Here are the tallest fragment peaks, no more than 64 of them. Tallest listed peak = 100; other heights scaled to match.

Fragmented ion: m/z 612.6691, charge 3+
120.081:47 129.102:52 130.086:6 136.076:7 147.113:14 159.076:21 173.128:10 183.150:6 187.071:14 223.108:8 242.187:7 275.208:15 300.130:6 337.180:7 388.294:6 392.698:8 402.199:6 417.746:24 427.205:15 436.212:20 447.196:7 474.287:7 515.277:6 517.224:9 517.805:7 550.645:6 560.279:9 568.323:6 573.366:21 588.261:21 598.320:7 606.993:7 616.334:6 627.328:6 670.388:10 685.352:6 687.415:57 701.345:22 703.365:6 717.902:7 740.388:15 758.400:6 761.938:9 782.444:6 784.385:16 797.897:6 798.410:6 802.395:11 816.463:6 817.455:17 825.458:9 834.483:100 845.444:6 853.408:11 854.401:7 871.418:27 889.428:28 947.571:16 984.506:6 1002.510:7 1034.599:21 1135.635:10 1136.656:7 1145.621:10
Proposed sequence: DASKDALTSIFNGQIKK
Conf.: 0.99
Modifications: none; Calculated mass: 1834.9789 Da; Mass error: +3.6 ppm; Bonds covered: 13 of 16; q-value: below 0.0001; Source protein: Glutamine amidotransferase class-II (Amuc_0458, B2UNI4); Position in protein: 73-89; Species: Akkermansia muciniphila; Order taken from the database: D1-A2, S3-K4, G13-Q14
Peak assignments:
  120.081 imm F
  129.102 y1-H2O+
  130.086 y1-NH3+
  147.113 y1+
  159.076 a2+
  187.071 b2+
  242.187 internal IK
  275.208 y2+
  300.130 internal NGQ
  388.294 y3+
  392.698 b8-H2O++
  402.199 b4+
  417.746 y7++
  436.212 b9-H2O++
  447.196 internal FNGQ
  474.287 y8++
  517.224 b5+
  517.805 y9++
  550.645 y15+++
  568.323 y10++
  573.366 y5+
  588.261 b6+
  606.993 prec-NH3+++
  670.388 y6-NH3+
  687.415 y6+
  701.345 b7+
  717.902 y13++
  784.385 b8-H2O+
  802.395 b8+
  816.463 y15-H2O++
  817.455 y7-NH3+
  825.458 y15++
  834.483 y7+
  845.444 b16++
  871.418 b9-H2O+
  889.428 b9+
  947.571 y8+
  984.506 b10-H2O+
  1002.510 b10+
  1034.599 y9+
  1135.635 y10+

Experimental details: The specimen is from Akkermansia muciniphila ATCC BAA-835. Proteolysis was carried out with trypsin. Fragment spectra were generated by HCD and measured on Orbitrap Exploris 480.